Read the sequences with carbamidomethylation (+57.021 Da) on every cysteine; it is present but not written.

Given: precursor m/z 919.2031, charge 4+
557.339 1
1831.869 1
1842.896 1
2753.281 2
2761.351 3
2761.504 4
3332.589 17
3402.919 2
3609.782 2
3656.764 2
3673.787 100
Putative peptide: DLIPNHLSYYIYNHVAM[+15.9949]WPEQSDKWPVSVR (tentative)
Interpreted peaks:
| m/z | ion |
|---|---|
| 3673.787 | precursor |
| 3332.589 | y27 |
| 1831.869 | y15 |
| 557.339 | y5 |
| 1842.896 | b15 |

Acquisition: Sample from Mus musculus. Experimental condition: treatment: proximity-dependent biotinylation of Lima1 interactors; extract: anti-biotin antibody enrichment of biotinylated peptides. Protein cleavage by trypsin. Spectrometer: timsTOF Pro. Fragment m/z values are singly charged equivalents where a charge could be assigned, and as recorded otherwise.